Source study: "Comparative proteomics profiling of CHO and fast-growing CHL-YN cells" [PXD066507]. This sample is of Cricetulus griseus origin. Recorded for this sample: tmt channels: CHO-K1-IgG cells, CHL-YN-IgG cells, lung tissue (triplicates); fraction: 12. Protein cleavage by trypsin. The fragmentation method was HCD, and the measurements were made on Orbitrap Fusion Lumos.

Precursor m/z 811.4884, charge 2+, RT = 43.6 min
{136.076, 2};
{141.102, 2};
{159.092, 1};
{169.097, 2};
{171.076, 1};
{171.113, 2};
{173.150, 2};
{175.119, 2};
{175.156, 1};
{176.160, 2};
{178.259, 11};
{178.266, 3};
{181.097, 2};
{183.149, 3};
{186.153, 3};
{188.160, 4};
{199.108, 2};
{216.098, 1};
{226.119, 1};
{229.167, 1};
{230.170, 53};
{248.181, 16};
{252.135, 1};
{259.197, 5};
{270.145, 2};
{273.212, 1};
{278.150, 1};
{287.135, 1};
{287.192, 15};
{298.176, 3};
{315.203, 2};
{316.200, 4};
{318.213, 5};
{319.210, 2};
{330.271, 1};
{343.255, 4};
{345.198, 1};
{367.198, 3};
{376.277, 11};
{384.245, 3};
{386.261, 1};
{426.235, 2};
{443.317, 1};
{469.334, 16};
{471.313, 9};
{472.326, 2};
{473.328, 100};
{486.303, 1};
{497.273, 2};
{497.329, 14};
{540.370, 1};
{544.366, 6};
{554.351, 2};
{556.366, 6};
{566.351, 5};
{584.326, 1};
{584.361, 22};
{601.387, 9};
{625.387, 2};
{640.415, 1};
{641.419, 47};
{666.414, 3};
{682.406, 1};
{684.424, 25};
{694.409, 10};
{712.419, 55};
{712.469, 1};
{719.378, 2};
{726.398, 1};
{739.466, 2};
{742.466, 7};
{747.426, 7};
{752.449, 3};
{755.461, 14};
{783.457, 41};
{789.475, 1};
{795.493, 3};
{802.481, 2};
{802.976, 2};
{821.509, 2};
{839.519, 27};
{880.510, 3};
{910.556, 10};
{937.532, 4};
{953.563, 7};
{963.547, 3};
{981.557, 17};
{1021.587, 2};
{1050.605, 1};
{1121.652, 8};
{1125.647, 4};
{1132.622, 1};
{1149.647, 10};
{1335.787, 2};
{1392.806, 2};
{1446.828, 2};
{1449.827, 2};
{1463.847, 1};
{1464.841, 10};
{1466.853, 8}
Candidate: [+229.1629]-GPLSQAPTPAPK[+229.1629]
Estimated confidence: near certain
PTMs: a TMT 6/10/11-plex tag on the N-terminus and a TMT 6/10/11-plex tag on K12
Formula: C68[13C]8H126N16[15N]2O20
Theoretical neutral mass: 1620.9605 Da
Mass error: +1.1 ppm
Share of listed intensity explained: 78%
Bond coverage: 11 of 11
Labelled peaks: 473.328 (y2); 712.419 (b5); 230.170 (tag ion); 641.419 (y4); 783.457 (b6); 839.519 (y6); 684.424 (a5); 584.361 (b4); 981.557 (b8); 469.334 (a3); 287.192 (b1); 497.329 (b3); 755.461 (a6); 376.277 (y1); 694.409 (b5-H2O); 1149.647 (b10); 910.556 (y7); 1121.652 (a10); 742.466 (y5); 953.563 (a8); 556.366 (a4); 544.366 (y3); 566.351 (b4-H2O); 259.197 (a1); 1125.647 (y9); 880.510 (b7); 384.245 (b2); 298.176 (int(PLS)); 963.547 (b8-H2O); 367.198 (int(APTP)); 199.108 (int(PT)); 1021.587 (y8-NH3); 169.097 (int(AP)); 802.976 (parent-NH3²⁺); 821.509 (y6-H2O); 181.097 (int(PT-H2O)); 426.235 (int(PLSQ)); 171.113 (int(PT-CO)); 141.102 (int(AP-CO)); 802.481 (parent-H2O²⁺); 497.273 (int(PLSQA)); 1335.787 (y11); 270.145 (int(APT)); 287.135 (int(SQA)); 216.098 (int(SQ)); 252.135 (int(APT-H2O)); 1132.622 (b10-NH3)